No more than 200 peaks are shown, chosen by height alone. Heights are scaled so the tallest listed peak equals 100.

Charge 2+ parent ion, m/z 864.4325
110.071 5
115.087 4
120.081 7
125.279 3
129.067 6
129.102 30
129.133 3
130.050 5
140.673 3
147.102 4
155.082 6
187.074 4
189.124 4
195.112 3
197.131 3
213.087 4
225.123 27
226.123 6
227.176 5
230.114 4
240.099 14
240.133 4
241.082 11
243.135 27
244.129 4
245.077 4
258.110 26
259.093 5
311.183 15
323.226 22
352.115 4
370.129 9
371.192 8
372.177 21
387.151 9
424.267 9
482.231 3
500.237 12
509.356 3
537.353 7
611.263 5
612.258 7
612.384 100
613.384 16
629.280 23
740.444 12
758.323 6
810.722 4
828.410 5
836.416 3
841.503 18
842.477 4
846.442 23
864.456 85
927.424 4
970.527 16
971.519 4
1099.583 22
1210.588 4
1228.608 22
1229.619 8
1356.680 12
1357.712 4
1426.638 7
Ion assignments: 130.05 = b1; 155.08 = PG internal; 189.12 = y2; 225.12 = b2-18; 227.18 = LL internal; 230.11 = TQ internal; 240.10 = EQ-18 internal; 241.08 = EE-18 internal; 243.14 = b2; 258.11 = EQ internal; 259.09 = EE internal; 311.18 = PGR internal; 371.19 = LEQ internal; 372.18 = b3; 387.15 = EQE internal; 424.27 = PGRL internal; 482.23 = b4-18; 500.24 = b4; 537.35 = PGRLL internal; 612.26 = b5-17; 612.38 = y6; 613.38 = y6 isotope; 629.28 = b5; 740.44 = y7; 758.32 = b6; 970.53 = y9; 1099.58 = y10; 1356.68 = y12; 1426.64 = b12
Candidate: (ac)-SLEQEEETQPGRLLG - probable, 90%
Elemental formula: C72H118N20O29
Calculated monoisotopic mass: 1726.8374 Da
Precursor error: +7.6 ppm
Share of listed intensity explained: 57%
Cleavages seen: 10 of 14
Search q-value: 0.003
From protein: Sideroflexin-4 (SFXN4, Q6P4A7)
Location: 2-16

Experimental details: This sample is of Homo sapiens origin. Recorded for this sample: strain: BT245; material: cells; genotype: H3K27M mutant (parental); health: diffuse midline glioma, H3K27-altered; treatment: untreated; medium: tumour stem medium; extract: HLA class I immunoprecipitation (W6/32). Undigested sample; no protease applied. The peptide ions were fragmented by HCD; the mass spectrometer was Orbitrap Exploris 480.